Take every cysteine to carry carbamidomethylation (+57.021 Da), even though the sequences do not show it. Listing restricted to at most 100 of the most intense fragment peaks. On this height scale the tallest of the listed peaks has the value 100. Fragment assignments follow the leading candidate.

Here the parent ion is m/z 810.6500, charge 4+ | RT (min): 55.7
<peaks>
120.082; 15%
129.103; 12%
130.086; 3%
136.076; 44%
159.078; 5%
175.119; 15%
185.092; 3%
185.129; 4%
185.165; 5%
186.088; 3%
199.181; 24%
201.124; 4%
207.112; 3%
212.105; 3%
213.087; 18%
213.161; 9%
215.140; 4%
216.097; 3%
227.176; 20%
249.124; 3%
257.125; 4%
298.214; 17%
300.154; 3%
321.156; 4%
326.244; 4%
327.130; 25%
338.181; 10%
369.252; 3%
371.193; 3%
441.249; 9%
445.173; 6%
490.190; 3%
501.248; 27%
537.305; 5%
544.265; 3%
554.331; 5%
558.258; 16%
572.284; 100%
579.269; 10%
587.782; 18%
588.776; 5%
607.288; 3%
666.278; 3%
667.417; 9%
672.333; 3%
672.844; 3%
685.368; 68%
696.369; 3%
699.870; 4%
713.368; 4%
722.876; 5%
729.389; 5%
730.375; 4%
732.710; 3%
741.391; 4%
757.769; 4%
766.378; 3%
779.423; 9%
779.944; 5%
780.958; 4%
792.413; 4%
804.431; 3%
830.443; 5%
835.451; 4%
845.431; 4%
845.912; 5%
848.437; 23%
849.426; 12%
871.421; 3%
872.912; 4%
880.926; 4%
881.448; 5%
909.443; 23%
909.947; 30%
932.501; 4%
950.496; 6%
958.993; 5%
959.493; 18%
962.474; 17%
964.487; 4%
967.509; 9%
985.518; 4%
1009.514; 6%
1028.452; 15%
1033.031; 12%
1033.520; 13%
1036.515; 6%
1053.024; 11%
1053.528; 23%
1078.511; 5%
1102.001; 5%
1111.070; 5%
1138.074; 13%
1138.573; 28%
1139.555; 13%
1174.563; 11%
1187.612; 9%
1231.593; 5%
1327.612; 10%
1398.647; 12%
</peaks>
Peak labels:
  175.119 y1 +R
  338.181 y2 +Y
  501.248 y3 +Y
  572.284 y4 +A
  685.368 y5 +I
  848.437 y6 +Y
  962.474 y7 +N
  1174.563 y9 +PD
  587.782 y9++
  1102.001 y19++
  227.176 b2 +LL
  298.214 b3 +A
  369.252 b4 +A
  554.331 b6 +GQ
  667.417 b7 +L
  1033.520 b21++
  1139.555 b23++ +PD
  321.156 y2-NH3
  579.269 y9-NH3++
  1398.647 y25-H2O++
  537.305 b6-NH3
  199.181 a2
  185.092 internal DP-CO
  185.129 internal LA
  186.088 internal GQ
  201.124 internal LS
  213.087 internal DP
  257.125 internal AGQ
  300.154 internal LAD
  327.130 internal PDN
  371.193 internal LADA
  120.082 F immonium
  136.076 Y immonium
Potential peptides: {"LLAAGQLADALSQ[Deamidated]FHAAVDGDPDNYIAYYR": "65%", "LLAAGQLADALSQFHAAVDGDPDNYIAYYR picked at isotope +1": "20%"}
Source protein: DnaJ homolog subfamily C member 3 (DNAJC3, Q13217) | Residues: 47-76

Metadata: Sample from Homo sapiens. Digestion was done with trypsin. Precursors were fragmented using HCD.